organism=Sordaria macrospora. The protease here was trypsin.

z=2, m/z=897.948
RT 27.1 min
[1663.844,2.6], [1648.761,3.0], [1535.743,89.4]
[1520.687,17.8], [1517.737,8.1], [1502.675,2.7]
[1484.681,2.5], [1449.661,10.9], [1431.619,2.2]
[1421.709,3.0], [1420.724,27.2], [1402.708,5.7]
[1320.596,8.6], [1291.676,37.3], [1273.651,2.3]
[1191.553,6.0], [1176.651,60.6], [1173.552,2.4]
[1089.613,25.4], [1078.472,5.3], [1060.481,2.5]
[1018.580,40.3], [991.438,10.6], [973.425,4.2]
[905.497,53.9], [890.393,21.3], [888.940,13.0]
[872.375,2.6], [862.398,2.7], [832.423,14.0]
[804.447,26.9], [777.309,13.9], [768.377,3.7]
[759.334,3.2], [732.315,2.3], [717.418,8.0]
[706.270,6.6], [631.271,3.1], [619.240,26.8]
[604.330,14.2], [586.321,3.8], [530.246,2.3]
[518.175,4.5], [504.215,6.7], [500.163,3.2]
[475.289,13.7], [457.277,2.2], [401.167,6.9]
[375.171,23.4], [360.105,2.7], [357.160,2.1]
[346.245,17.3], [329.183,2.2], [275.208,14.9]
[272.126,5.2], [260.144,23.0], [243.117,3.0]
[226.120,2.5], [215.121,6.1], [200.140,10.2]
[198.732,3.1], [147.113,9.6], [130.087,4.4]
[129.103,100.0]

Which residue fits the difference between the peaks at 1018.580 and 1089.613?
Gap of 71.033 observed, consistent with residue mass 71.037 for alanine (A).

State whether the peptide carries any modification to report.
Negative.

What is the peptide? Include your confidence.
1. MKDEDSALTSLEEAKK: 99%

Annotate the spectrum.
147.113 → y1
275.208 → y2
346.245 → y3
475.289 → y4
604.330 → y5
717.418 → y6
804.447 → y7
905.497 → y8
1018.580 → y9
1089.613 → y10
1176.651 → y11
1291.676 → y12
1420.724 → y13
1535.743 → y14
768.377 → y14^2
1663.844 → y15
832.423 → y15^2
260.144 → b2
375.171 → b3
504.215 → b4
619.240 → b5
706.270 → b6
777.309 → b7
890.393 → b8
991.438 → b9
1078.472 → b10
1191.553 → b11
1320.596 → b12
1520.687 → b14
1648.761 → b15
129.103 → y1-H2O
130.087 → y1-NH3
457.277 → y4-H2O
586.321 → y5-H2O
1273.651 → y12-H2O
1402.708 → y13-H2O
1517.737 → y14-H2O
243.117 → b2-NH3
357.160 → b3-H2O
872.375 → b8-H2O
973.425 → b9-H2O
1173.552 → b11-H2O
1431.619 → b13-H2O
1502.675 → b14-H2O
862.398 → a8
888.940 → precursor-H2O^2
200.140 → internal AK
329.183 → internal EAK
360.105 → internal DED